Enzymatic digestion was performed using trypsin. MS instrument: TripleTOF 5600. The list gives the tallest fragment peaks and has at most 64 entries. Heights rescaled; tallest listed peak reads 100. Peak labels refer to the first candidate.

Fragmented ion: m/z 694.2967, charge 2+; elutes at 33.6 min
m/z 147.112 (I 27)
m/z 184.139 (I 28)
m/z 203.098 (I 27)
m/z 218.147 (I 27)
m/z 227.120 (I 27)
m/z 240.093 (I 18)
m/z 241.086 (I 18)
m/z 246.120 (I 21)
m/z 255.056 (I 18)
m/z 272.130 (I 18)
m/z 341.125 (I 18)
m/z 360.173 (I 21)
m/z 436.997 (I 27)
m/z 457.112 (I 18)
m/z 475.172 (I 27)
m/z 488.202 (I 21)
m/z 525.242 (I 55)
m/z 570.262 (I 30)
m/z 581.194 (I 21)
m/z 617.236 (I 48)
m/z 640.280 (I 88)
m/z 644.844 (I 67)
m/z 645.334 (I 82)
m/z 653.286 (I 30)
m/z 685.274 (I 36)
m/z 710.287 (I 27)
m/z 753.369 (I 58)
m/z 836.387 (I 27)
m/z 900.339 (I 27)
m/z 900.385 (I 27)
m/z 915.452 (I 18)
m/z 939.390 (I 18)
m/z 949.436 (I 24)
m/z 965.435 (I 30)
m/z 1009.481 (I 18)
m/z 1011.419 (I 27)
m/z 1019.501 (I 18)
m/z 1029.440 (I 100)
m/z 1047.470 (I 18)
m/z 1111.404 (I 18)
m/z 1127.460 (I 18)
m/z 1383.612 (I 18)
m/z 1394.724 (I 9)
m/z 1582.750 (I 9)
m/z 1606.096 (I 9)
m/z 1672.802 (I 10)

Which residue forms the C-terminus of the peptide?
It is lysine (K).

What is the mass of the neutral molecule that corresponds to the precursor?
That works out to 1386.579 Da: (m/z − 1.00728) × 2.

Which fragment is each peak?
147.112 = y(1), 218.147 = y(2), 525.242 = y(4), 640.280 = y(5), 753.369 = y(6), 900.385 = y(7), 1029.440 = y(8), 488.202 = b(4), 965.435 = y(8)-CH4SO, 1011.419 = y(8)-H2O

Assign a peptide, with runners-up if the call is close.
* ETQEM(+15.99)LDFC(+57.02)AK (prob. 0.99)

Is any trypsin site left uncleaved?
None present.

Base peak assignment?
m/z 1029.440: y(8), the last 8 residues (EMLDFCAK), charge 1+.

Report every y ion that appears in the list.
y1, y2, y4, y5, y6, y7 and y8.

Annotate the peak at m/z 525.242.
It is y(4) at m/z 525.242: the last 4 residues (FCAK), charge 1+.